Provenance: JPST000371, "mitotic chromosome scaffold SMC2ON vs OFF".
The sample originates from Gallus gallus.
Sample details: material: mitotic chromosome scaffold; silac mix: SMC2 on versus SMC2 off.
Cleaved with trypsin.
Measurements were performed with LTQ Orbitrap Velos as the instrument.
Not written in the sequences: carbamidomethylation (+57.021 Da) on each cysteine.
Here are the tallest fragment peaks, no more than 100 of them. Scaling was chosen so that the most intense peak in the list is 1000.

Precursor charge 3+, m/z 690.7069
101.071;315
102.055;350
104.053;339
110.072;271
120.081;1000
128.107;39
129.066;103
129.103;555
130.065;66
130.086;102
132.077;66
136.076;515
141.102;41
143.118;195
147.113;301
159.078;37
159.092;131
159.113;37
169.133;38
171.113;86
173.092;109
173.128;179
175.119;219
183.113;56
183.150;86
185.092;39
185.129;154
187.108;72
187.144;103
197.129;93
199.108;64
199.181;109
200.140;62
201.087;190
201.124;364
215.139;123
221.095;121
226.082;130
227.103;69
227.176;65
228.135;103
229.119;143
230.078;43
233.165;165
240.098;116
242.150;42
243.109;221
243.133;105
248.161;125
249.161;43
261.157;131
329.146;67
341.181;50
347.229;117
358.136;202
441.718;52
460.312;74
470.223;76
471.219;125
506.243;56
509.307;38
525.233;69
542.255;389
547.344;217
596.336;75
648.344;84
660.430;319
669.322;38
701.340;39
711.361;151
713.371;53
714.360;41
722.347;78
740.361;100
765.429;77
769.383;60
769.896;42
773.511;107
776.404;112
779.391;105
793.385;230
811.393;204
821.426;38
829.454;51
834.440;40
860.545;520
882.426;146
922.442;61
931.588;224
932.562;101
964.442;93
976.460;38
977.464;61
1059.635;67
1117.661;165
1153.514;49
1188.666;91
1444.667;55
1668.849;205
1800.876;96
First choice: NQDLAPTAAEQASILSLVTK, almost certain, 99%
Chemical formula: C89H152N24O32; Error: -0.8 ppm; Cleavages seen: 17 of 19; Organism: Gallus gallus; Stretches of unproven order: N1-Q2, P6-T7
Fragment assignments: 129.103 y1-H2O; 860.545 y8; 542.255 b5; 102.055 imm. E; 660.430 y6; 101.071 imm. Q; 147.113 y1; 793.385 b8-H2O; 931.588 y9; 243.109 b2; 547.344 y5; 811.393 b8; 358.136 b3; 882.426 b9; 226.082 b2-NH3; 471.219 b4; 248.161 y2; 347.229 y3; 773.511 y7; 130.086 y1-NH3; 740.361 b7; 722.347 b7-H2O; 470.223 PTAAE internal; 460.312 y4; 525.233 b5-NH3; 329.146 AEQ internal; 1059.635 y10; 341.181 APTA internal